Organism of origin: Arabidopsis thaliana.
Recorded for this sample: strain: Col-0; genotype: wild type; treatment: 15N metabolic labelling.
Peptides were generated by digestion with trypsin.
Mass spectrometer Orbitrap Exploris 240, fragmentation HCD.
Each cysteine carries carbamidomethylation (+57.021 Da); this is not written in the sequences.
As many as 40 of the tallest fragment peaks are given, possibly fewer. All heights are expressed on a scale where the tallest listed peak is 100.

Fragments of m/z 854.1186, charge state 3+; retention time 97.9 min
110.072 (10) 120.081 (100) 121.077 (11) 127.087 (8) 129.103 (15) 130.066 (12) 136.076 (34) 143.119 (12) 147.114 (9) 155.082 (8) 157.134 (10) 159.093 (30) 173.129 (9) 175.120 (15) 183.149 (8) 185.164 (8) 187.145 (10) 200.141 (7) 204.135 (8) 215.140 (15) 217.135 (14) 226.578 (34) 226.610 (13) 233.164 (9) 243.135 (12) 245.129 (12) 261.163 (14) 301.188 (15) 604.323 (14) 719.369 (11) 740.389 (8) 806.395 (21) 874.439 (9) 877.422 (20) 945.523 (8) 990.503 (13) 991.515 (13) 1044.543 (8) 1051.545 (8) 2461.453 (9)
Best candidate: IESIDSLTNLEEIILASDGAMVAR
Chance of being right: 0.90
Could also be: n/a
Molecular formula: C109H186N28O40S
Error: +9.3 ppm
Bonds covered: 6 of 23
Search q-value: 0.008
Labelled peaks: y8 = 806.40, y9 = 877.42, a2 = 215.14, y1 = 175.12, y6 = 604.32, y10 isotope = 991.52, y10 = 990.50, b2 = 243.14, b7-H2O = 740.39